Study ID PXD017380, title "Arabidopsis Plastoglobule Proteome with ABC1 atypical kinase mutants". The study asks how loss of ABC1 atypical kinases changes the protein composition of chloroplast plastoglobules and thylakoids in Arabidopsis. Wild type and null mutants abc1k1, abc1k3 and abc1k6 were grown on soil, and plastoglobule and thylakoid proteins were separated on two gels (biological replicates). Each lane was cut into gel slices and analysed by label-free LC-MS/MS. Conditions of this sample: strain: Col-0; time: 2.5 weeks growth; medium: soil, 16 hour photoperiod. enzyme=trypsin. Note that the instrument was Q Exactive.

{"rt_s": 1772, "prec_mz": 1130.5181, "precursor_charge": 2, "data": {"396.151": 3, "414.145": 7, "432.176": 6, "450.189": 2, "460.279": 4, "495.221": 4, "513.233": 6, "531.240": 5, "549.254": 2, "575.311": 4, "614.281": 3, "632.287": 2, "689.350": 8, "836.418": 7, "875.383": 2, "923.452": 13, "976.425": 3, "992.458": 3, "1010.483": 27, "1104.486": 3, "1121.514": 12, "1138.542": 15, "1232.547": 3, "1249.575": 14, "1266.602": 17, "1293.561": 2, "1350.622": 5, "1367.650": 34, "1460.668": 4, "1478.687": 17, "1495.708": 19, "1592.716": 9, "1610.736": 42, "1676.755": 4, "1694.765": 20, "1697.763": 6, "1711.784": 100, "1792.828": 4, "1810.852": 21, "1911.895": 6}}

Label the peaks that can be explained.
{"432.18": "b5-H2O", "450.19": "b5", "460.28": "y4", "531.24": "b6-H2O", "549.25": "b6", "575.31": "y5", "632.29": "b7-H2O", "689.35": "y6", "836.42": "y7", "875.38": "b9-H2O", "923.45": "y8", "976.43": "b10-H2O", "1010.48": "y9", "1104.49": "b11-H2O", "1121.51": "parent-H2O++", "1138.54": "y10", "1232.55": "b12-H2O", "1249.58": "y11-NH3", "1266.60": "y11", "1350.62": "y12-NH3", "1367.65": "y12", "1478.69": "y13-NH3", "1495.71": "y13", "1592.72": "y14-H2O", "1610.74": "y14", "1694.77": "y15-NH3", "1711.78": "y15", "1792.83": "y16-H2O", "1810.85": "y16", "1911.90": "y17"}

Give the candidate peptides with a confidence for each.
SSSSTVTDQTQQSSFNDAELK - confident, 99%

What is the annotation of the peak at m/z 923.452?
m/z 923.452 is due to y8, that is, the last 8 residues (SFNDAELK), charge 1+.

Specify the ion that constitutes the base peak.
The ion y15 accounts for m/z 1711.784: the last 15 residues (TDQTQQSSFNDAELK), charge 1+.